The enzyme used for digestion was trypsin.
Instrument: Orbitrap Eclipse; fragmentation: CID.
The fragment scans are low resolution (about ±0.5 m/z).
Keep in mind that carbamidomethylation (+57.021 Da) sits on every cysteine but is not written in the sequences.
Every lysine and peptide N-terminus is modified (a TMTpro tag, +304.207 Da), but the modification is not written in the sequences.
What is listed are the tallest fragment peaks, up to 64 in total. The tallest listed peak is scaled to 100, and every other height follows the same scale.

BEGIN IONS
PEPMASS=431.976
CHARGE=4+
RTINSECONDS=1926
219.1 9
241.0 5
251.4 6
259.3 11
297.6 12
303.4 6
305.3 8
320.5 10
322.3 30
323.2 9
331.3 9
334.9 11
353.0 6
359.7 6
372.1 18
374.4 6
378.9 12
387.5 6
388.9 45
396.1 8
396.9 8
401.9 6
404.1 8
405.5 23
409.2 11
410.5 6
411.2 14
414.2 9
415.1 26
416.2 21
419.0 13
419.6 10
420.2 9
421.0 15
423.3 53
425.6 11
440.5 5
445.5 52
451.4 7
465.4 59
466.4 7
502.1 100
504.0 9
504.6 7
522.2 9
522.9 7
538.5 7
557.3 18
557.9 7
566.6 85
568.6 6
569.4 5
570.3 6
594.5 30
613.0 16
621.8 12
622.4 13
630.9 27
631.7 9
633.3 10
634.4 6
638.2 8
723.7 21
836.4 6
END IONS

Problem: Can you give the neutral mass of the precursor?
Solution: M = (m/z − 1.00728) × 4 = 1723.875 Da.

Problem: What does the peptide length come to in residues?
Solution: Length: 11 residues.

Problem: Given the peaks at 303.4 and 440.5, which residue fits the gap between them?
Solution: gap=137.1; residue=histidine (H); residue mass=137.1

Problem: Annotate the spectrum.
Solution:
| m/z | ion |
|---|---|
| 303.4 | y2 |
| 320.5 | y5++ |
| 388.9 | y6++ |
| 440.5 | y3 |
| 445.5 | y7++ |
| 465.4 | b1 |
| 466.4 | b1 iso1 |
| 502.1 | y8++ |
| 566.6 | y9++ |
| 568.6 | y4 |
| 594.5 | b2 |
| 630.9 | y10++ |
| 723.7 | b3 |

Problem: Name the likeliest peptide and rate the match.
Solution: CEELLHAQHQR
Estimated confidence: 98%

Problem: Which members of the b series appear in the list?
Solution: b1, b2 and b3.

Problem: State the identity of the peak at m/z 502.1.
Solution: m/z 502.1: y8++, the last 8 residues (LLHAQHQR), charge 2+.

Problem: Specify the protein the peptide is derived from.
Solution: Coiled-coil domain-containing protein 91 (Ccdc91, Q9D8L5), residues 248 to 258.

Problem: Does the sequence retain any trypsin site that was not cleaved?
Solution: Missed sites: 0.